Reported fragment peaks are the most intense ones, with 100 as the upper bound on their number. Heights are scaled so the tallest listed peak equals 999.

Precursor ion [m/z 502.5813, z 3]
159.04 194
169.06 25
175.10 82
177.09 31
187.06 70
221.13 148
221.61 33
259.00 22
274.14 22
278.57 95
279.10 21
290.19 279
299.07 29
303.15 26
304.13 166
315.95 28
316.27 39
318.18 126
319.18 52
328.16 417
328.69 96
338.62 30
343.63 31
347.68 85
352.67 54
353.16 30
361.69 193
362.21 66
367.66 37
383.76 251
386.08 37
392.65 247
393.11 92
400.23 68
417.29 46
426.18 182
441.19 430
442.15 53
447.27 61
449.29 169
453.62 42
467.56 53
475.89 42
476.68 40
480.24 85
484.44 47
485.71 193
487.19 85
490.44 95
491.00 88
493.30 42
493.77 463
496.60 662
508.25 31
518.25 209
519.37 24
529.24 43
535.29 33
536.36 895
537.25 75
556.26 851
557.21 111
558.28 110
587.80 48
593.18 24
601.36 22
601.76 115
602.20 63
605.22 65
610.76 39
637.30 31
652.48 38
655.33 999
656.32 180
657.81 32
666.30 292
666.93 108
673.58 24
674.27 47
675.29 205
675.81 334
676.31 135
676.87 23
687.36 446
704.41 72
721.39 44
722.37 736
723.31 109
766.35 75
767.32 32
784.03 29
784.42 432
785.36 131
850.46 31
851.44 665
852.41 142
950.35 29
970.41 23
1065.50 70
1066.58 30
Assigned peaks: immonium W (159.04), y1 (175.10), y3^2 (221.13), y2 (304.13), y5^2 (328.16), b4^2 (361.69), b1 (362.21), y6-H2O^2 (383.76), y6^2 (392.65), b5^2 (426.18), y3 (441.19), y3 M+1 (442.15), b2 (449.29), y7^2 (485.71), prec-H2O^3 (496.60), b3-H2O (518.25), b3-H2O M+1 (519.37), y8^2 (529.24), b3 (536.36), b3 M+1 (537.25), y4 (556.26), y4 M+1 (557.21), b8^2 (601.76), y5 (655.33), y5 M+1 (656.32), b9^2 (666.30), b4-H2O (704.41), b4 (722.37), b4 M+1 (723.31), y6 (784.42), y6 M+1 (785.36), b5 (851.44), b5 M+1 (852.41), y7 (970.41), b7 (1065.50), b7 M+1 (1066.58)
Peptide: [TMTpro]-GSSWEVDHER (confident, 99%)
Molecular formula: C58[13C]7H97N17[15N]2O22
Calculated monoisotopic mass: 1504.7231 Da
Intensity explained: 67%
Source protein: Polyketide beta-ketoacyl synthase (KY5_6669c, A0A291QJI6)
Residues: 125-134
Observed mass: 1504.722 Da
Order not shown by the fragments: none

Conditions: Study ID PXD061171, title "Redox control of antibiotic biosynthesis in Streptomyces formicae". Organism: Streptomyces formicae. The sample: material: whole-cell biomass; medium: SFM agar; time: 5 days growth. The protease here was trypsin. These are CID spectra acquired on Orbitrap Eclipse. Expect fragment mass errors of up to 0.5 m/z.